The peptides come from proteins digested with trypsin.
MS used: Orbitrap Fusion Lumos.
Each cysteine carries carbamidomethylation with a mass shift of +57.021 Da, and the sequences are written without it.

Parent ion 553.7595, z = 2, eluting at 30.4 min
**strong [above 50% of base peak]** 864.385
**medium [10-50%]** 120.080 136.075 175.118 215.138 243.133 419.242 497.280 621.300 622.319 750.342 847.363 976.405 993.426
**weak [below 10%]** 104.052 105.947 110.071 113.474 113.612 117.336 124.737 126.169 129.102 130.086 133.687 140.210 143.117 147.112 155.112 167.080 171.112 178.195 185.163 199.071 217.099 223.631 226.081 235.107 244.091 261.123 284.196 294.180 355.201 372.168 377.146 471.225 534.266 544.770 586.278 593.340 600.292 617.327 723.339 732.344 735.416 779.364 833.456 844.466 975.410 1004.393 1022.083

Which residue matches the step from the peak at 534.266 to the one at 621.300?
Spacing 87.034 -> serine (S), residue mass 87.032.

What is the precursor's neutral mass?
1105.504 Da, the result of (m/z minus 1.00728) times 2.

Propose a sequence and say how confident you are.
- IENESDMIR | 99%

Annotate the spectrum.
y1 = 175.118, y3 = 419.242, y4 = 534.266, y5 = 621.300, y6 = 750.342, y7 = 864.385, y8 = 993.426, b2 = 243.133, y7-NH3 = 847.363, y8-H2O = 975.410, y8-NH3 = 976.405, a2 = 215.138, int. EN-H2O = 226.081, int. EN = 244.091, imm. M = 104.052

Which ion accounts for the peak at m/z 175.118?
The peak at m/z 175.118 is y1: the last residue (R), charge 1+.

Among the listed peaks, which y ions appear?
y1, y3, y4, y5, y6, y7 and y8.

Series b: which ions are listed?
b2.